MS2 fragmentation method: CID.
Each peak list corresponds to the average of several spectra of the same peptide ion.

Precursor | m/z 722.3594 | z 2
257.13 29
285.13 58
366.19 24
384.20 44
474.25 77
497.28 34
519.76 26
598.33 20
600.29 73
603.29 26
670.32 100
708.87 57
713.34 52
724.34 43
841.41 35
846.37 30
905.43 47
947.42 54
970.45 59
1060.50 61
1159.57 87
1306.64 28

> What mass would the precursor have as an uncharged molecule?
1442.704 Da, the result of (m/z minus 1.00728) times 2.

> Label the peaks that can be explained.
257.13 [a2], 285.13 [b2], 366.19 [b3-H2O], 384.20 [b3], 474.25 [y4], 497.28 [b4], 598.33 [b5], 603.29 [y5], 713.34 [parent-H2O(2+)], 841.41 [b7], 846.37 [y7], 947.42 [y8], 970.45 [b8], 1060.50 [y9], 1159.57 [y10], 1306.64 [y11]

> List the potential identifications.
HFVLTNEEPTEK [99%]

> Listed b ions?
b2, b3, b4, b5, b7 and b8.